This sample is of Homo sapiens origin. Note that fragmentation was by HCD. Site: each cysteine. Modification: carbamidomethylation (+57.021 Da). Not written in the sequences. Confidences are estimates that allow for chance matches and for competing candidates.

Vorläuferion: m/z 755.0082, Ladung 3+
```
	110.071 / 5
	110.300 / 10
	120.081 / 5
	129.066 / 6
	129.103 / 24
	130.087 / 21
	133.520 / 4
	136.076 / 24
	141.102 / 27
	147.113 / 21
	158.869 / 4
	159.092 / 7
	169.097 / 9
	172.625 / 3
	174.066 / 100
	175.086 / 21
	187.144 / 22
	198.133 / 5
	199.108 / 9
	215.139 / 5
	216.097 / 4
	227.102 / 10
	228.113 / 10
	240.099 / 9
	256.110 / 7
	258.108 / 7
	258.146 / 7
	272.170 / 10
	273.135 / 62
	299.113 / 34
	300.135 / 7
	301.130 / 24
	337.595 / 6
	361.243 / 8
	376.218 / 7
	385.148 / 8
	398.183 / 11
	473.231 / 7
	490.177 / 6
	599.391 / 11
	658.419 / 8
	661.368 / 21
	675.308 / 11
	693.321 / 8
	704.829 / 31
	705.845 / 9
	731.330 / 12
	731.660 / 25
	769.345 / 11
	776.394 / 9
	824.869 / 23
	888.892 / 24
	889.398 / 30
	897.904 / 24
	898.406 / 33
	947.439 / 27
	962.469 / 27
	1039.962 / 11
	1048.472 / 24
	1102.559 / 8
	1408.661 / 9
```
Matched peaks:
147.113  y1 +K
376.218  y3 +TQ
661.368  y5 +RE
776.394  y6 +D
962.469  y7 +W
1408.661  y11
704.829  y11++
769.345  y12++ +E
897.904  y14++ +EQ
169.097  b2 +AP
129.103  y1-H2O
130.087  y1-NH3
258.146  y2-NH3
473.231  y7-NH3++
824.869  y13-NH3++
888.892  y14-H2O++
889.398  y14-NH3++
141.102  a2
136.076  imm Y
159.092  imm W
898.406  y14++ iso1
Call: APWIEQEGPEYWDRETQK at M+1
Estimated confidence: 60%
Alternative assignments: APWIEQ[Deamidated]EGPEYWDRETQK (25%)
Observed mass: 2262.003 Da (M+1 peak)